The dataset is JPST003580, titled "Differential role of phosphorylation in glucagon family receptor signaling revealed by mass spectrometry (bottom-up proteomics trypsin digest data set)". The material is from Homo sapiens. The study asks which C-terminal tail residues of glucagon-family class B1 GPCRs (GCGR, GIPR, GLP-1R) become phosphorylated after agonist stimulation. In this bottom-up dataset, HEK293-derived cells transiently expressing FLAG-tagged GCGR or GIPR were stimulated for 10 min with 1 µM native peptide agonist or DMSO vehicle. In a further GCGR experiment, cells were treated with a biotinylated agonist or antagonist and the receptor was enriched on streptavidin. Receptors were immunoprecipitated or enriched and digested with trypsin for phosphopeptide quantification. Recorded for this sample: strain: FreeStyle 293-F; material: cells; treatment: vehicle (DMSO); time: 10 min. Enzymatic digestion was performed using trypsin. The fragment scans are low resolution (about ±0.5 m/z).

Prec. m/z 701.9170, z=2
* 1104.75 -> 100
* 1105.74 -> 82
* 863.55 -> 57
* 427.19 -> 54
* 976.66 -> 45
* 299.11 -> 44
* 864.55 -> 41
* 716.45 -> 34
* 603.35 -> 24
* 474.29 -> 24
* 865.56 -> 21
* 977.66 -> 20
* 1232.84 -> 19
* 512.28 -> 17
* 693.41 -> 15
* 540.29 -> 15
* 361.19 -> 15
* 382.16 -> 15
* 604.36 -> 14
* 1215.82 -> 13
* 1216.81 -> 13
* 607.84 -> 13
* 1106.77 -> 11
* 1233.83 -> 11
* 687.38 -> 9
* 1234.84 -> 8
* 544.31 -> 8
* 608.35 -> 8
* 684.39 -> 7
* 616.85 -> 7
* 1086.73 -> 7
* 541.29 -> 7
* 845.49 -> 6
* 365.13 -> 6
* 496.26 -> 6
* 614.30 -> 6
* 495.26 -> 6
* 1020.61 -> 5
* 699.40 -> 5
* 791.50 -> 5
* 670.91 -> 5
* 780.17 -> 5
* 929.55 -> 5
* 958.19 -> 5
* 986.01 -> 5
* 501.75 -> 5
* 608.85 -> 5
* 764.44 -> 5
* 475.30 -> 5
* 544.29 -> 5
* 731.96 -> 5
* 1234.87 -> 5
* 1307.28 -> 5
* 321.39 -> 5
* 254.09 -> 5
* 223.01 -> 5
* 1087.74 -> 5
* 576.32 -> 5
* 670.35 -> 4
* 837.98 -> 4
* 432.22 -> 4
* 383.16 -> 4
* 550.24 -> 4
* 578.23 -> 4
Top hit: (+57.02)-LQQIFIELTLK (confidence 0.80); none of these (confidence 0.20)
Identified fragments:
361.19,y3
474.29,y4
603.35,y5
716.45,y6
863.55,y7
432.22,y7^2
976.66,y8
1104.75,y9
1232.84,y10
616.85,y10^2
299.11,b2
427.19,b3
540.29,b4
687.38,b5
929.55,b7
699.40,y6-17
845.49,y7-18
1086.73,y9-18
607.84,y10-18^2
670.35,b5-17
512.28,a4
475.30,y4 iso1
541.29,b4 iso1
977.66,y8 iso1
1087.74,y9-18 iso1
1105.74,y9 iso1
1233.83,y10 iso1